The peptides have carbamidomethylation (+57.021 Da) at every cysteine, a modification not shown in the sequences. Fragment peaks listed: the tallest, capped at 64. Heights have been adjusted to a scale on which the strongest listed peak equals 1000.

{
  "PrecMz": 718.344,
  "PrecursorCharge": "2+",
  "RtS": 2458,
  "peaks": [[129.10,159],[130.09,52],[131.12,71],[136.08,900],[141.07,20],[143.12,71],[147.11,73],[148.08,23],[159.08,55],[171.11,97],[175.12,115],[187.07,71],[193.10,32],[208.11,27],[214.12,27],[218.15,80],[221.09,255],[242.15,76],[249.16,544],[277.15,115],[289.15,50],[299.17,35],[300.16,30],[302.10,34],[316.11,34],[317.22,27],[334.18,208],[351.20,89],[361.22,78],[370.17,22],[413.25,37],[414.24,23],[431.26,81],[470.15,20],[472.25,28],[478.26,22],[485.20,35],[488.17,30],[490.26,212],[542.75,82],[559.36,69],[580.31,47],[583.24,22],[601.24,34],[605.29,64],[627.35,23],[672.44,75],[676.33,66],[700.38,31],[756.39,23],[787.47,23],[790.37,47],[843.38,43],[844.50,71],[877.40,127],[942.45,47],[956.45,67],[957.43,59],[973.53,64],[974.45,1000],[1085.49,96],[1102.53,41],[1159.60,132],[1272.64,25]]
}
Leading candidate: YGLQPSNADESVR - 0.99
Share of listed intensity explained: 62% | From protein: Sodium/glutamate symporter (TDE_0361, Q73QT2) | Location: 187-199 | Protein's organism: Treponema denticola | Precursor neutral mass: 1434.673 Da | Order not shown by the fragments: Y1-G2, S11-V12
What each peak is: 175.12 y1 | 361.22 y3 | 490.26 y4 | 605.29 y5 | 676.33 y6 | 790.37 y7 | 877.40 y8 | 974.45 y9 | 221.09 b2 | 334.18 b3 | 472.25 y4-18 | 956.45 y9-18 | 957.43 y9-17 | 1085.49 y10-17 | 542.75 y10-18^2 | 193.10 a2 | 143.12 internal-GL-28 | 159.08 internal-AD-28 | 171.11 internal-GL | 187.07 internal-AD | 242.15 internal-LQ | 299.17 internal-GLQ | 316.11 internal-ADE | 370.17 internal-PSNA | 485.20 internal-PSNAD | 136.08 Y immonium
Probably mixed in: YLGEEGDIKNVAK (2+), giving 147.11 y1 | 218.15 y2 | 277.15 b2 | 317.22 y3 | 431.26 y4 | 559.36 y5 | 672.44 y6 | 787.47 y7 | 973.53 y9 | 1159.60 y11

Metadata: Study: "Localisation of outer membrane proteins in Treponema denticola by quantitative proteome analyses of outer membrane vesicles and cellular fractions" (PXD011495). The sample was taken from Treponema denticola ATCC 35405. Peptides were produced with trypsin as the protease. Measured on Q Exactive (HCD).